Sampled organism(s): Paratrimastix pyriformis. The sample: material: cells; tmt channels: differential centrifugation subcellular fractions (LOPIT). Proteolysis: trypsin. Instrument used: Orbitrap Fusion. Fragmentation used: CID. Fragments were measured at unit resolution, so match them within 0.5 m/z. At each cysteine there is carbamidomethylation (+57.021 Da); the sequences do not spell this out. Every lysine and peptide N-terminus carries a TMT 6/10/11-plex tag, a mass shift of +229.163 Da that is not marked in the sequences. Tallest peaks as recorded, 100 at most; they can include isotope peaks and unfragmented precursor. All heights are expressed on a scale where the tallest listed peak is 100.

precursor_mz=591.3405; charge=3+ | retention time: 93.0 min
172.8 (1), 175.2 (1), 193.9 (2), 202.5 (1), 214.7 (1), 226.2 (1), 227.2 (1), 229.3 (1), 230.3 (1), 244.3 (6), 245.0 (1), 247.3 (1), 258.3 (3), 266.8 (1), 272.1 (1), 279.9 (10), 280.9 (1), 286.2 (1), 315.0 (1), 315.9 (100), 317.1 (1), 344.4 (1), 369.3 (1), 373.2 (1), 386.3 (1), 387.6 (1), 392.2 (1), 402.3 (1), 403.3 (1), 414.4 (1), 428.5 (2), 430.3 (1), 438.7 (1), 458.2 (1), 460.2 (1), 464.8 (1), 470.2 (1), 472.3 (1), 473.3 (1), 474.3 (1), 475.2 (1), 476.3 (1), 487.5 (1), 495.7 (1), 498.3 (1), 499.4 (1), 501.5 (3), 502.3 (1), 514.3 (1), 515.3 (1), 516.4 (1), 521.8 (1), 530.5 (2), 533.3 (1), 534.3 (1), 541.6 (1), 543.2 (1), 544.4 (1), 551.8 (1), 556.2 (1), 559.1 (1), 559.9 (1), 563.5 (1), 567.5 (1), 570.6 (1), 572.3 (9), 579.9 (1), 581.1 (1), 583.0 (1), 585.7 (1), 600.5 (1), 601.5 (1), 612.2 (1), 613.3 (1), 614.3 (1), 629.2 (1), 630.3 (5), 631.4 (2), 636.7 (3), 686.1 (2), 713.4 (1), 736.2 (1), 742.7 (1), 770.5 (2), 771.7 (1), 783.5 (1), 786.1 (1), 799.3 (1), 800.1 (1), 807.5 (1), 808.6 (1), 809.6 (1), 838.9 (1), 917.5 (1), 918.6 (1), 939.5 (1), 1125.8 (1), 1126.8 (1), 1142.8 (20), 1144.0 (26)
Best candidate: REDPQFGLVVLNR - 99%
PTMs: only the fixed ones; Mass error: +3.0 ppm; Intensity explained: 61%; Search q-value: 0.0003; Taxon: Paratrimastix pyriformis
Peak annotations:
- b1^2, 193.9
- b2^2, 258.3
- b3^2, 315.9
- y4, 501.5
- y4+i, 502.3
- y10^2, 572.3
- b3, 630.3
- b3+i, 631.4
- b9^2, 636.7
- b10^2, 686.1
- y7, 770.5
- y10, 1142.8